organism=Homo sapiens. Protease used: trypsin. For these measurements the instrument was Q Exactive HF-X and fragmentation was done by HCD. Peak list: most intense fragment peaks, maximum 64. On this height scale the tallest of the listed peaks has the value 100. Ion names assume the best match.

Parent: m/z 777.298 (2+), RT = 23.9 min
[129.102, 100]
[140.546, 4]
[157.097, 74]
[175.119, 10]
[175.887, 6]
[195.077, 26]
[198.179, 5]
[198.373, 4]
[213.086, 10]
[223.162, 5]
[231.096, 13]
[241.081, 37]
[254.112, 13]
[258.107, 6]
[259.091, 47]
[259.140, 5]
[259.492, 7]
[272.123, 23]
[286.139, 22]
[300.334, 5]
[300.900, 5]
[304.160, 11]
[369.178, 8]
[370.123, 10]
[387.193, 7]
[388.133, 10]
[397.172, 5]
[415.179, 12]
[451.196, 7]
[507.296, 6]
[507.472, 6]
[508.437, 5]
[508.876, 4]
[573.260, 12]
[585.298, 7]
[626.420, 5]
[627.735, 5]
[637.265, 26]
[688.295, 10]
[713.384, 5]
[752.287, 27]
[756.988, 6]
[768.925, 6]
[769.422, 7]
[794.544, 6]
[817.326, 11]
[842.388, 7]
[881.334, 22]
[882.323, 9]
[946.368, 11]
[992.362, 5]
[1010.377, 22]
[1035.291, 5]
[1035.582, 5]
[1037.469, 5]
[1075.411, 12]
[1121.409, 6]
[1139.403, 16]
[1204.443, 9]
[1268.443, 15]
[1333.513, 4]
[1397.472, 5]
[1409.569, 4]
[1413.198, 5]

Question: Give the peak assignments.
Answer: y2 at 304.160 | y3 at 451.196 | y5 at 637.265 | y6 at 752.287 | y7 at 881.334 | y8 at 1010.377 | y9 at 1139.403 | y10 at 1268.443 | b2 at 157.097 | b3 at 286.139 | b4 at 415.179 | y5-64 at 573.260 | y7-64 at 817.326 | y8-64 at 946.368 | y8-18 at 992.362 | y9-64 at 1075.411 | y9-18 at 1121.409 | b4-18 at 397.172 | a2 at 129.102 | internal EE-28 at 231.096 | internal EE-18 at 241.081 | internal EE at 259.091 | internal EEE-18 at 370.123 | internal EEE at 388.133

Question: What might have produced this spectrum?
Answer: GVEEEEEDGEM[Oxidation]RE [0.99]

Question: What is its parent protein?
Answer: Small nuclear ribonucleoprotein F (SNRPF, P62306), residues 74 to 86.